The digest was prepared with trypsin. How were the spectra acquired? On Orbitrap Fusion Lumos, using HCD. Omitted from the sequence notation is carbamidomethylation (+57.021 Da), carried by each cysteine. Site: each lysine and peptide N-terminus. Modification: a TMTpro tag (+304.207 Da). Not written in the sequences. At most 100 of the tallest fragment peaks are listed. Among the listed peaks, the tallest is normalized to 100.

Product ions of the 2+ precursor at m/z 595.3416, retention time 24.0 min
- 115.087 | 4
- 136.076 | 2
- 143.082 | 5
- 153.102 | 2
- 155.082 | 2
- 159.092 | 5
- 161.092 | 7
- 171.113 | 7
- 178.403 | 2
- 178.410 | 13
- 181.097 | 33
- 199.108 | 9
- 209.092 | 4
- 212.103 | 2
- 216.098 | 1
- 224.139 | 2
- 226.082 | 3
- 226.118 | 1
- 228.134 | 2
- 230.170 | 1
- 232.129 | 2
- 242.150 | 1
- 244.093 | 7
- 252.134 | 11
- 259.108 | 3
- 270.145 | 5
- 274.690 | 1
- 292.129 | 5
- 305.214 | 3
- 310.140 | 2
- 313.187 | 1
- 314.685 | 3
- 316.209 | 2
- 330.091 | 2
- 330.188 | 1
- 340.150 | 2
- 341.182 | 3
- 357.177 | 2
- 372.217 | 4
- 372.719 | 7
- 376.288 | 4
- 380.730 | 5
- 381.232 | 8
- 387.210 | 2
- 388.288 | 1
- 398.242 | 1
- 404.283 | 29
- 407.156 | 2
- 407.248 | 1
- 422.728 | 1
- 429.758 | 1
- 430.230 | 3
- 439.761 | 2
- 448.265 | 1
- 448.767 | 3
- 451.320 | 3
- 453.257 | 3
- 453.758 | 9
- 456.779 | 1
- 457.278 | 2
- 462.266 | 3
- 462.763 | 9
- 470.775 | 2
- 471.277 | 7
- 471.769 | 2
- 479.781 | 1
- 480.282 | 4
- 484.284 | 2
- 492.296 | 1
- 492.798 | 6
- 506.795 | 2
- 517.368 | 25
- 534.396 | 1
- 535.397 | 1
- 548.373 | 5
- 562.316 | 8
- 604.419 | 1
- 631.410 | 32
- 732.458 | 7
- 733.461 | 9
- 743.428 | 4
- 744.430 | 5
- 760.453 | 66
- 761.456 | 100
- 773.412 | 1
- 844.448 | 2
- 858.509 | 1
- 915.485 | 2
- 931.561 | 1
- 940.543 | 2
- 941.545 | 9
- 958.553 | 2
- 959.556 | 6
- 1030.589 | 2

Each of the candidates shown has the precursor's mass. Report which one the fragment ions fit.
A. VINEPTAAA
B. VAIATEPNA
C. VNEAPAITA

(A)

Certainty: very high, 99%
Peak labels: 161.09 y2 | 232.13 y3 | 430.23 y5 | 404.28 b1 | 517.37 b2 | 631.41 b3 | 760.45 b4 | 958.55 b6 | 143.08 y2-18 | 743.43 b4-17 | 940.54 b6-18 | 376.29 a1 | 732.46 a4 | 252.13 PTA-18 internal | 270.15 PTA internal | 341.18 PTAA internal | 357.18 INE internal | 305.21 cleaved tag